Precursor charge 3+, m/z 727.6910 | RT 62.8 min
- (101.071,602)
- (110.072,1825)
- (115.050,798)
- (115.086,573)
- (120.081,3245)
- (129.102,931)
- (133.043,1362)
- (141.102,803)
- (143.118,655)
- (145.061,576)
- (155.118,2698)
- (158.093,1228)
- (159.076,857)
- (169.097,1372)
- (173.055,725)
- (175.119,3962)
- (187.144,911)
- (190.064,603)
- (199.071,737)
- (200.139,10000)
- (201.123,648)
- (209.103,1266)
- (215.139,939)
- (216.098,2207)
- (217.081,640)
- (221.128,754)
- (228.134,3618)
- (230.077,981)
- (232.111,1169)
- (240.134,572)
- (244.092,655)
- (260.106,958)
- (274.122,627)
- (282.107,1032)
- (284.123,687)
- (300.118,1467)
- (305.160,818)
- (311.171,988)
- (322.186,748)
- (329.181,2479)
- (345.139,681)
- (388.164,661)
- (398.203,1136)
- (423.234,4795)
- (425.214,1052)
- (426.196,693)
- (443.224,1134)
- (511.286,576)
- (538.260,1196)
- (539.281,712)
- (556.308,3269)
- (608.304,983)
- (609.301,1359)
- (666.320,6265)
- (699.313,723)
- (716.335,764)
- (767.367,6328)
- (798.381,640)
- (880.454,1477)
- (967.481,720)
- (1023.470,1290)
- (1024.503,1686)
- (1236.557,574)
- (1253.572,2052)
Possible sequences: {"[Carbamidomethyl]-GITNLC[Carbamidomethyl]VIGGDGSLTGADTFR": 0.80, "something unlisted": 0.20}
Precursor neutral mass: 2180.051 Da
Fragment annotation:
- b1, 115.05
- immonium F, 120.08
- immonium C(cam), 133.04
- GS internal, 145.06
- y1-17, 158.09
- TG internal, 159.08
- GD internal, 173.06
- y1, 175.12
- IT-28 internal, 187.14
- DT-18 internal, 199.07
- a2, 200.14
- SL internal, 201.12
- IT internal, 215.14
- TN internal, 216.10
- DT internal, 217.08
- b2, 228.13
- GGD internal, 230.08
- C[Carbamidomethyl]V-28 internal, 232.11
- GAD internal, 244.09
- C[Carbamidomethyl]V internal, 260.11
- LC[Carbamidomethyl] internal, 274.12
- y2-17, 305.16
- b3-18, 311.17
- y2, 322.19
- b3, 329.18
- TGAD internal, 345.14
- NLC[Carbamidomethyl] internal, 388.16
- y3, 423.23
- b4-18, 425.21
- b4-17, 426.20
- b4, 443.22
- y4, 538.26
- b5-17, 539.28
- b5, 556.31
- y5, 609.30
- y6, 666.32
- b6-17, 699.31
- b6, 716.34
- y7, 767.37
- b7-17, 798.38
- y8, 880.45
- y9, 967.48
- y10, 1024.50
- y13-17, 1236.56
- y13, 1253.57

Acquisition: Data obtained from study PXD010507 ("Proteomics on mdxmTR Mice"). Organism(s): Mus musculus. Muscle homogenised in ammonium bicarbonate, desalted, RapiGest denaturation, TCEP reduction, iodoacetamide alkylation, overnight trypsin digestion; nano-LC (Ultimate 3000, 120 min) on Q Exactive, DDA top-10, HCD NCE 30. The sample: strain: mdxmTR; material: skeletal muscle. Cleavage enzyme: trypsin. Measured on Q Exactive.